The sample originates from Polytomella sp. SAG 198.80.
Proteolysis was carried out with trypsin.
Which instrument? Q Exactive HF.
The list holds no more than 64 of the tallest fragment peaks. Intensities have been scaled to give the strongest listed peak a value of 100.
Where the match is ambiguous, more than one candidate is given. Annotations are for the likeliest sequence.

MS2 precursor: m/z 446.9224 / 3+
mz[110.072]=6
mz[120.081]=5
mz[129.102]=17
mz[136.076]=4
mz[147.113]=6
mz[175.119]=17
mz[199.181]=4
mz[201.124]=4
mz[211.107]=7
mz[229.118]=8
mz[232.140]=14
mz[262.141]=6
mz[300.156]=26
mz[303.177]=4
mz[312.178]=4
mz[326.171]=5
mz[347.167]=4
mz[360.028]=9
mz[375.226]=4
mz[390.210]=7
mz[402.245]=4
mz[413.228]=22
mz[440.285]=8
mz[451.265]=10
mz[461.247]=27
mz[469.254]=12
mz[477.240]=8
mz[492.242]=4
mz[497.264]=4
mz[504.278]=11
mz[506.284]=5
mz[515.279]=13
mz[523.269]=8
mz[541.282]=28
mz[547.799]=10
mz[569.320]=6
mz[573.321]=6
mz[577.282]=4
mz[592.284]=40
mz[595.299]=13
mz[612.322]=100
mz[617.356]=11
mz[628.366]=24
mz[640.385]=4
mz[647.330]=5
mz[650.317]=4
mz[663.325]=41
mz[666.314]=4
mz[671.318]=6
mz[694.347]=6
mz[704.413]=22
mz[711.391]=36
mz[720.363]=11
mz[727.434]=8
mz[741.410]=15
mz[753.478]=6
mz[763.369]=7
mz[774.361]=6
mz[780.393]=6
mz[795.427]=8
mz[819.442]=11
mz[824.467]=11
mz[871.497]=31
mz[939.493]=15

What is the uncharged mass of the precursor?
Take the m/z, subtract 1.00728, multiply what remains by 3, and you get 1337.745 Da.

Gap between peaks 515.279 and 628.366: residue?
The gap equals 113.087 and corresponds to leucine or isoleucine (L/I), which has a residue mass of 113.084.

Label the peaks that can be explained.
  175.119 y1
  312.178 y2
  413.228 y3
  541.282 y4
  612.322 y5
  711.391 y6
  824.467 y7
  939.493 y8
  515.279 b5
  628.366 b6
  727.434 b7
  523.269 y4-H2O
  262.141 y4-H2O++
  595.299 y5-NH3
  461.247 y8-H2O++
  617.356 y11-H2O++
  201.124 internal DL-CO
  229.118 internal DL
  300.156 internal LAD
  110.072 imm(H)

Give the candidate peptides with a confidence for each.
{"SKLADLVAQTHR": 0.95}

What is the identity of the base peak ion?
Peak at m/z 612.322, assigned y5: the last 5 residues (AQTHR), charge 1+.

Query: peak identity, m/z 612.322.
The ion y5 gives the peak at m/z 612.322; it corresponds to the last 5 residues (AQTHR), charge 1+.

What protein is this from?
MICOS complex subunit MIC60 (PPAR00522_LOCUS6704, A0A7S0URZ6, Polytomella parva), residues 120 to 131.